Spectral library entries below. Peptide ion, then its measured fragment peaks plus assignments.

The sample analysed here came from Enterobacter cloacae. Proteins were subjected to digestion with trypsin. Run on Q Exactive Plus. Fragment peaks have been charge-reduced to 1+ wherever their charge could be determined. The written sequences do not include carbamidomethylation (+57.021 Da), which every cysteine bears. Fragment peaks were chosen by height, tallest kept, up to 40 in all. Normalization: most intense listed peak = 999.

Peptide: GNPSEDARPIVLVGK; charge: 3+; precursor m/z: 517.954
110.072 : 45
120.081 : 168
127.051 : 191
129.103 : 213 = y1-H2O+
130.066 : 91
130.087 : 98 = y1-NH3+
133.044 : 63
136.076 : 50
147.113 : 137 = y1+
155.045 : 151 = b2-NH3+
157.098 : 51 = int(VG)
159.092 : 54
167.056 : 75
172.072 : 145 = b2+
185.093 : 48 = int(PS)
186.124 : 57 = y2-H2O+
204.135 : 219 = y2+
232.141 : 95
247.108 : 60
299.063 : 347
303.204 : 100 = y3+
344.978 : 59
415.037 : 81
429.162 : 84 = int(PSED)
435.135 : 53
444.223 : 106
545.272 : 65
658.357 : 50
952.634 : 368 = y9+
965.509 : 234
981.536 : 53
1050.607 : 51
1067.660 : 83 = y10+
1078.596 : 308
1196.706 : 132 = y11+
1283.736 : 478 = y12+
1362.776 : 46 = y13-H2O+
1380.789 : 999 = y13+
1421.617 : 83
1648.742 : 101
Conf.: near certain

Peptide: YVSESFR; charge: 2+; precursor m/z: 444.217
70.721 : 11
72.082 : 175 = imm. V
73.048 : 106
86.097 : 217
91.058 : 82
136.076 : 828 = imm. Y
145.097 : 12
149.045 : 66
158.093 : 22 = y1-NH3+
167.056 : 83
175.119 : 60 = y1+
185.165 : 138
190.123 : 14
213.160 : 22
217.083 : 16 = int(SE)
223.065 : 18
225.043 : 38
235.145 : 630 = a2+
244.166 : 15
263.140 : 78 = b2+
301.187 : 53
304.116 : 13 = int(SES)
305.161 : 30 = y2-NH3+
322.188 : 11 = y2+
324.987 : 16
341.017 : 92
342.998 : 14
359.029 : 584
392.194 : 36 = y3-NH3+
409.221 : 120 = y3+
414.272 : 13
429.090 : 31
515.318 : 22
538.264 : 53 = y4+
607.283 : 22 = y5-H2O+
608.275 : 20 = y5-NH3+
625.295 : 999 = y5+
675.350 : 181
724.364 : 133 = y6+
774.420 : 72
Conf.: near certain

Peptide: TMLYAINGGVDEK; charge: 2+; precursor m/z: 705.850
101.072 : 60
110.072 : 170
120.081 : 269
127.087 : 72
129.103 : 185 = y1-H2O+
130.087 : 46 = y1-NH3+
136.076 : 289 = imm. Y
147.113 : 116 = y1+
157.098 : 412 = int(GV)
175.120 : 133
205.101 : 682 = a2+
228.135 : 46 = int(IN)
233.096 : 999 = b2+
249.160 : 157 = int(LY-CO)
258.146 : 68 = y2-H2O+
261.156 : 99
276.156 : 88 = y2+
277.156 : 113 = int(LY)
292.131 : 69
328.166 : 55 = b3-H2O+
346.180 : 291 = b3+
348.193 : 111 = int(LYA)
391.183 : 102 = y3+
457.281 : 105
458.281 : 310
509.252 : 48
547.271 : 74 = y5+
562.268 : 52 = b5-H2O+
580.282 : 45 = b5+
604.294 : 233 = y6+
663.397 : 53
701.307 : 83 = y7-NH3+
718.338 : 523 = y7+
790.373 : 56
831.421 : 415 = y8+
885.434 : 54 = y9-NH3+
902.460 : 759 = y9+
1048.493 : 52 = y10-NH3+
1065.524 : 696 = y10+
1178.608 : 401 = y11+
Conf.: near certain

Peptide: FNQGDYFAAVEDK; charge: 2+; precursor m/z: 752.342
110.072 : 82
120.081 : 999 = imm. F
127.087 : 88
129.103 : 168 = y1-H2O+
136.076 : 228 = imm. Y
147.113 : 142 = y1+
175.119 : 161
201.124 : 121 = int(VE-CO)
217.098 : 190
229.117 : 109 = int(VE)
234.124 : 77 = a2+
243.110 : 91 = int(NQ)
245.093 : 171 = b2-NH3+
246.128 : 111
262.119 : 269 = b2+
262.142 : 177 = y2+
270.145 : 104
373.175 : 234 = y3-H2O+
390.175 : 79 = b3+
391.183 : 258 = y3+
449.240 : 92
490.252 : 278 = y4+
561.291 : 374 = y5+
601.312 : 78
602.372 : 68
622.333 : 173
632.326 : 468 = y6+
665.254 : 73
735.412 : 117
779.397 : 392 = y7+
816.414 : 80
941.514 : 185
942.464 : 447 = y8+
1057.485 : 119 = y9+
1106.545 : 67
1114.505 : 631 = y10+
1224.556 : 270
1225.538 : 210
1242.565 : 95
1321.568 : 100
Conf.: near certain

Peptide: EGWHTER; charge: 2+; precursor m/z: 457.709
70.066 : 45
72.082 : 43
74.061 : 67 = imm. T
84.045 : 50 = imm. E-H2O
84.082 : 59
86.097 : 83
102.056 : 53 = a1+
110.072 : 322 = imm. H
112.087 : 34 = imm. R-NH3
129.103 : 116
130.066 : 32
147.113 : 40
158.093 : 34 = y1-NH3+
159.092 : 425 = imm. W
169.061 : 42 = b2-H2O+
173.129 : 73
175.119 : 244 = y1+
187.087 : 41
187.108 : 62
215.102 : 33
304.162 : 94 = y2+
381.163 : 29
405.210 : 468 = y3+
464.204 : 125
487.298 : 54
492.197 : 68 = b4-H2O+
510.205 : 29 = b4+
524.258 : 215 = y4-H2O+
542.269 : 999 = y4+
588.344 : 61
686.358 : 170
711.325 : 123 = y5-NH3+
716.431 : 48
728.349 : 150 = y5+
767.355 : 46 = y6-H2O+
785.364 : 35
785.370 : 169 = y6+
852.365 : 30
878.392 : 261
896.403 : 643
Conf.: near certain